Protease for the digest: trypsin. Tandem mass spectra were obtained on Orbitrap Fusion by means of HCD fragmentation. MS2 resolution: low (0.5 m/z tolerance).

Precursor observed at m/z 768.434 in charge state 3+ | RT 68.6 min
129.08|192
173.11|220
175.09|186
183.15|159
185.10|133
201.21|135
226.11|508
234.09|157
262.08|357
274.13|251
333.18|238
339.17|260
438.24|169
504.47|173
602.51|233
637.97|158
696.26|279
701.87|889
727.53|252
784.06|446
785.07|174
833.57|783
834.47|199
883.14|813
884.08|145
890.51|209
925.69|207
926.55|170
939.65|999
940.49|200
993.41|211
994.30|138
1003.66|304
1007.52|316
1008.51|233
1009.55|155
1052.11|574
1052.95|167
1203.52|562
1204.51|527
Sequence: SLPQLVVLSNLELSDNRHIR (0.99)
PTMs: none; Formula: C100H171N31O31; Calculated monoisotopic mass: 2302.2757 Da; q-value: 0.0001; Measured neutral mass: 2302.280 Da; Stretches of unproven order: S1-L2, S9-I19
What each peak is: y(1) (175.09) | y(12)++ (727.53) | y(13)++ (784.06) | y(14)++ (833.57) | y(15)++ (883.14) | y(16)++ (939.65) | y(17)++ (1003.66) | y(18)++ (1052.11) | y(18)+++ (701.87) | b(2) (201.21) | y(8)-NH3 (993.41) | b(2)-H2O (183.15) | a(2) (173.11) | y(8)-NH3 M+1 (994.30)